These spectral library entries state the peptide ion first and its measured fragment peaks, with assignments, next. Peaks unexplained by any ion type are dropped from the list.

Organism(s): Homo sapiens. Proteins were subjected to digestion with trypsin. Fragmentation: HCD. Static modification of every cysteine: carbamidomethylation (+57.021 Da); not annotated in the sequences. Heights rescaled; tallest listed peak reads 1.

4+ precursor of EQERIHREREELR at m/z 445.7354
175.119	0.07 = y1
240.098	0.09 = b2-H2O
288.203	0.17 = y2
349.199	0.13 = y10(4+)
349.450	0.10 = y10(4+) M+1
351.698	0.05 = y5(2+)
375.536	0.05 = y8(3+)
413.230	0.08 = y9(3+)
413.474	0.19 = y12(4+)
413.726	0.18 = y12(4+) M+1
416.221	0.04 = y6(2+)
441.233	0.74 = prec-H2O(4+)
441.483	1.00 = prec-NH3(4+)
465.264	0.08 = y10(3+)
485.758	0.06 = y7-NH3(2+)
498.248	0.05 = b11(3+)
554.289	0.05 = y8-NH3(2+)
How sure: very high, 99%

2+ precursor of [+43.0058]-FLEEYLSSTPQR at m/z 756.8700
120.081	0.35 = immonium F
136.076	0.24 = immonium Y
163.087	0.53 = a1
175.119	0.38 = y1
191.081	0.94 = b1
215.139	0.08 = int LE-CO
226.119	0.11 = int PQ
243.134	0.26 = int LE
259.092	0.29 = int EE
304.165	0.80 = b2
372.177	0.32 = int LEE
383.204	0.28 = y3-NH3
400.230	0.59 = y3
433.207	0.50 = b3
501.276	0.38 = y4
562.253	0.44 = b4
588.305	0.35 = y5
675.340	1.00 = y6
788.428	0.62 = y7
951.492	0.49 = y8
1080.535	0.40 = y9
1209.558	0.32 = y10
How sure: very high, 99%

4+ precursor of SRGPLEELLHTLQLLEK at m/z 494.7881
110.072	0.33 = immonium H
129.103	0.31 = y1-H2O
147.114	0.35 = y1
258.146	0.33 = y2-H2O
276.157	0.28 = y2
301.163	1.00 = b3
389.240	0.29 = y3
482.289	0.32 = y8-H2O(2+)
483.306	0.64 = a5
491.292	0.53 = y8(2+)
502.328	0.24 = y4
511.301	1.00 = b5
640.345	0.49 = b6
659.895	0.36 = y11-H2O(2+)
724.411	0.30 = y12-H2O(2+)
733.427	0.22 = y12(2+)
844.519	0.45 = y7
981.583	0.36 = y8
How sure: very high, 99%